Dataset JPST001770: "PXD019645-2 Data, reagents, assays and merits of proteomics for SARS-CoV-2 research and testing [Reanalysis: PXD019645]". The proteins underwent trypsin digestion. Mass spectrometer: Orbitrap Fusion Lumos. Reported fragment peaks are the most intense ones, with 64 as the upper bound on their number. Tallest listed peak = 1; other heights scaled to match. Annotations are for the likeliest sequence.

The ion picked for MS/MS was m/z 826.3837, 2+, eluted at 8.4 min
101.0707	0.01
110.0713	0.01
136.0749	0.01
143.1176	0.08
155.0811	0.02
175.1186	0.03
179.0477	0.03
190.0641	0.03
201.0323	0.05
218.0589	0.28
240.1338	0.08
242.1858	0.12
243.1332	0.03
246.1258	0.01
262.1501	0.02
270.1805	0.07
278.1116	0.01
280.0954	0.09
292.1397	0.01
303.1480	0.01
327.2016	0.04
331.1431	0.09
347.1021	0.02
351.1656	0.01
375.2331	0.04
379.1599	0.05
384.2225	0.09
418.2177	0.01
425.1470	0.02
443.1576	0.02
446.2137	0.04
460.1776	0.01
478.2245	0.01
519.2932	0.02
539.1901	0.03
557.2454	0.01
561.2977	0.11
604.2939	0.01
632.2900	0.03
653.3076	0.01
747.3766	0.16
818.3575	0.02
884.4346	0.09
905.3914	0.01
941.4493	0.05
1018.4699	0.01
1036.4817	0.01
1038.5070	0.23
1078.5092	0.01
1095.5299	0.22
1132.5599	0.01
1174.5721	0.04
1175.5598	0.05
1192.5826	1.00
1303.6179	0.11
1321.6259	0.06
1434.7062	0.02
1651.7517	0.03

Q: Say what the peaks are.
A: {"1192.5826": "y11+", "218.0589": "b2+", "1038.5070": "y9+", "1095.5299": "y10+", "747.3766": "y6+", "1303.6179": "y12-H2O+", "561.2977": "y5+", "331.1431": "b3+", "884.4346": "y7+", "1321.6259": "y12+", "1175.5598": "y11-NH3+", "941.4493": "y8+", "1174.5721": "y11-H2O+", "446.2137": "PGPGH internal", "375.2331": "y3+", "243.1332": "IE internal", "190.0641": "a2+", "175.1186": "y1+", "1651.7517": "precursor+", "632.2900": "PGPGHW internal", "155.0811": "PG internal", "1434.7062": "y13+", "262.1501": "y2+", "110.0713": "imm(H)", "292.1397": "PGH internal", "303.1480": "a3+", "905.3914": "b9+", "1078.5092": "y10-NH3+"}

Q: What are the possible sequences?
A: GC[+57.0215]IEPGPGHWGELSR, 99%

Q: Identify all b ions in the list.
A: b2, b3 and b9.

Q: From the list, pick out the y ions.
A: y1, y2, y3, y5, y6, y7, y8, y9, y10, y11, y12 and y13.

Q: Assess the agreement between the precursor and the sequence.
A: The expected m/z is 826.3859, making the error -2.7 ppm.